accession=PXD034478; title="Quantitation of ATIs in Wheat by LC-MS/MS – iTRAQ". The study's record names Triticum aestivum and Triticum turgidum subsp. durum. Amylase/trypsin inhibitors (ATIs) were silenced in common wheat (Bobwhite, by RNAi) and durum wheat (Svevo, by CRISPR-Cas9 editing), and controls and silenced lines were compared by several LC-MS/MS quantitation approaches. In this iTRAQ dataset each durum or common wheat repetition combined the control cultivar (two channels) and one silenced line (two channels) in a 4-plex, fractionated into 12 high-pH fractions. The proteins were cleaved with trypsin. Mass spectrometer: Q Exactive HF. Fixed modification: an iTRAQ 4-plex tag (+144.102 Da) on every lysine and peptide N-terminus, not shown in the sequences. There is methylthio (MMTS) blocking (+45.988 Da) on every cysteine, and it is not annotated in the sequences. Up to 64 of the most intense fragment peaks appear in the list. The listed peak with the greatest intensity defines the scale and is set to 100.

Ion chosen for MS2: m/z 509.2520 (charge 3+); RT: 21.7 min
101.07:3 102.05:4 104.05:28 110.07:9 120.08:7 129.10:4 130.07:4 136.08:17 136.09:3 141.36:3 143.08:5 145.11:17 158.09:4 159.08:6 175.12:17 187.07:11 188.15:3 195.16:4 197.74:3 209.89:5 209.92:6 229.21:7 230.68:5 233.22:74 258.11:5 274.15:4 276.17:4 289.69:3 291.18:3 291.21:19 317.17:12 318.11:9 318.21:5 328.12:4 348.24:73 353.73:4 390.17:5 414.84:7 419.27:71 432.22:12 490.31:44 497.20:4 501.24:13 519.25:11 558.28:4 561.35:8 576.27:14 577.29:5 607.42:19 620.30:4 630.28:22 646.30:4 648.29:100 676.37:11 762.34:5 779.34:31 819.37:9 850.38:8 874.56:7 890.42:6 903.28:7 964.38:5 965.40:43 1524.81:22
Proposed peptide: ESASEMADAAAGK
Estimated probability: 0.99
Next best: n/a
Modified residues: only the fixed ones
Precursor mass error: +0.5 ppm
Measured neutral mass: 1524.734 Da
Order not shown by the fragments: S2-A3
Fragment ions:
b5 648.29
y2 348.24
y3 419.27
y4 490.31
b8 965.40
b6 779.34
imm. M 104.05
b5-H2O 630.28
y1 291.21
intact tag 145.11
b4-H2O 501.24
b3 432.22
internal-AD 187.07
b4 519.25
y6 676.37
internal-MAD 318.11
y5 561.35
b7 850.38
internal-SA 159.08
internal-ADA 258.11
internal-AA 143.08
a5 620.30
imm. E 102.05
b1 274.15